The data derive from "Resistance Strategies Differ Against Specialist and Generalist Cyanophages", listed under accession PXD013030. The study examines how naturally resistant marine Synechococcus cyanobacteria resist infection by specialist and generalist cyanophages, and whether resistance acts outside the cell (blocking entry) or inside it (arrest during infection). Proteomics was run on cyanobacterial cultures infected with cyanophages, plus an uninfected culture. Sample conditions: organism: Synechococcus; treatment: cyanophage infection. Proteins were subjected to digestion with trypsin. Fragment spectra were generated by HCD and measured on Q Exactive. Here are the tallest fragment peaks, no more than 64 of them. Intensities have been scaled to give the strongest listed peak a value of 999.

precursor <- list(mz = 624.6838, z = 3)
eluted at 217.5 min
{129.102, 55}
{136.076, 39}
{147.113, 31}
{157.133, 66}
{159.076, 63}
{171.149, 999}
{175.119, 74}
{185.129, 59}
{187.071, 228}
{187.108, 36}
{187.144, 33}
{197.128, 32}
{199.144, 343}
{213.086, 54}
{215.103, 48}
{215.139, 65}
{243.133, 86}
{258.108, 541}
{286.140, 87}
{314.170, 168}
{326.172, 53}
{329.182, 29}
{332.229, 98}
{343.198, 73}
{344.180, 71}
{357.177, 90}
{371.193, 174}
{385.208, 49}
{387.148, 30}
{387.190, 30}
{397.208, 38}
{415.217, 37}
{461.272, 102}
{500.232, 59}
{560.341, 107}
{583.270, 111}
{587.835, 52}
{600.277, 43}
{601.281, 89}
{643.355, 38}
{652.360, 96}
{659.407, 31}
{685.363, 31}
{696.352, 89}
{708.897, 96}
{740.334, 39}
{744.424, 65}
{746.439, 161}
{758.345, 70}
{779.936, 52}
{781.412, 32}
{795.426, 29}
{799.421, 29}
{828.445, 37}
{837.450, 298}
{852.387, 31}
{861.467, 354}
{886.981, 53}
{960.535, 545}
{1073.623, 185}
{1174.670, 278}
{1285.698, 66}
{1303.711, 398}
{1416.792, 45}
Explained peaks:
- 147.11: y1
- 332.23: y3
- 461.27: y4
- 560.34: y5
- 659.41: y6
- 746.44: y7
- 861.47: y8
- 1303.71: y12
- 652.36: y12 2+
- 1416.79: y13
- 708.90: y13 2+
- 744.42: y14 2+
- 779.94: y15 2+
- 837.45: y16 2+
- 886.98: y17 2+
- 199.14: b2
- 314.17: b3
- 385.21: b4
- 129.10: y1-H2O
- 1285.70: y12-H2O
- 643.36: y12-H2O 2+
- 828.45: y16-H2O 2+
- 171.15: a2
- 157.13: AI-CO internal
- 159.08: DA-CO internal
- 185.13: AI internal
- 187.07: DA internal
- 187.11: SV internal
- 187.14: TI-CO internal
- 197.13: TI-H2O internal
- 215.10: VD internal
- 215.14: TI internal
- 258.11: DAA internal
- 286.14: VDA internal
- 357.18: VDAA internal
- 371.19: DAAI internal
- 415.22: IDSV internal
Best match: VVDAAIDTIIDSVVEGKK (99%)
PTMs: none | Intensity explained: 70% | Specificity: one end was not made by the enzyme | Order not fixed by the main ion series: D7-I10, G16-K17